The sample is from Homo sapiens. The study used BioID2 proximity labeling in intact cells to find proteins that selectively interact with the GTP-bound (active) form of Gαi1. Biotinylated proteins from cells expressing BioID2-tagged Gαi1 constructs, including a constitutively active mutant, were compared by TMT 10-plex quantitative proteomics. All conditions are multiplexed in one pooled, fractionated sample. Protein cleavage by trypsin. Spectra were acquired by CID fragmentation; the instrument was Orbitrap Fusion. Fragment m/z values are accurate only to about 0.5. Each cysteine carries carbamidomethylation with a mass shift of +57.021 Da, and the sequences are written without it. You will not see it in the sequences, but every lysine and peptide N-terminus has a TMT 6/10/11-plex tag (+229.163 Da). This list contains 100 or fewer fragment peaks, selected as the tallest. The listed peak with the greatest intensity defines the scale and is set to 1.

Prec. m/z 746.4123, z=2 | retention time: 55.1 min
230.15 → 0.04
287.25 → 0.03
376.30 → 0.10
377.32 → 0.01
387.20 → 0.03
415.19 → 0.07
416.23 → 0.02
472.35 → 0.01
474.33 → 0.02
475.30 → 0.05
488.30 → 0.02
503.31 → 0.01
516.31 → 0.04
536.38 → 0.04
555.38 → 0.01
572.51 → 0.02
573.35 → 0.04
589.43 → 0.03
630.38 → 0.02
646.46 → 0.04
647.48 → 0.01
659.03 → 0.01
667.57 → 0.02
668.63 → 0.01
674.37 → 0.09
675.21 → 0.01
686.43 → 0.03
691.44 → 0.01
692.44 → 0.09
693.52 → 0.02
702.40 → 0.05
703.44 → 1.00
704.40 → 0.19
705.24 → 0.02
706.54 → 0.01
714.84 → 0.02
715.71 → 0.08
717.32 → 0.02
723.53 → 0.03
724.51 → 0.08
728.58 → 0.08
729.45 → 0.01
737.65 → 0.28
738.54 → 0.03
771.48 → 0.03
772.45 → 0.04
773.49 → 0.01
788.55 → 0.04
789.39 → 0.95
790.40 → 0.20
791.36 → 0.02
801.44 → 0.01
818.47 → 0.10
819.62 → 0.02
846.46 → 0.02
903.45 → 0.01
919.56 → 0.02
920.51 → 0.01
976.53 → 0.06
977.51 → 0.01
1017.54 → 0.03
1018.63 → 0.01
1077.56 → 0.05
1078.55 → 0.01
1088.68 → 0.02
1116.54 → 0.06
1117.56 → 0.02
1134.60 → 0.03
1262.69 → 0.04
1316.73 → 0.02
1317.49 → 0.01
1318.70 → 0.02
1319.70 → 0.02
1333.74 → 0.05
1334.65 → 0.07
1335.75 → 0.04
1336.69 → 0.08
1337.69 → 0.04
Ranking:
#1 GQTGTN[+0.9840]GGNVK (confident)
Chemical formula: C56[13C]8H108N16[15N]2O22
Intensity explained: 74%
Cleavages seen: 10 of 10
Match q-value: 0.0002
Protein match: Glucocorticoid receptor (NR3C1, P04150)
Protein positions: 172-182
Observed mass: 1490.810 Da
Order not fixed by the main ion series: none
Annotation:
- y5, 703.44
- b6, 789.39
- precursor-H2O^2+, 737.65
- b6 isotope, 790.40
- y5 isotope, 704.40
- y1, 376.30
- y6, 818.47
- b5, 674.37
- b2, 415.19
- y8, 976.53
- b10, 1116.54
- y2, 475.30
- y9, 1077.56
- b6-NH3, 772.45
- b4, 573.35
- y4, 646.46
- b3, 516.31
- y3, 589.43
- a2, 387.20
- b9, 1017.54
- b6-H2O, 771.48
- b1, 287.25
- y5-NH3, 686.43
- y7, 919.56
- y6 isotope, 819.62
- b7, 846.46
- b10 isotope, 1117.56
- b2 isotope, 416.23
- y7 isotope, 920.51
- y4 isotope, 647.48
- b6-NH3 isotope, 773.49
- b5 isotope, 675.21
- b9 isotope, 1018.63
- y9 isotope, 1078.55
- y1 isotope, 377.32
- b8, 903.45
- y8 isotope, 977.51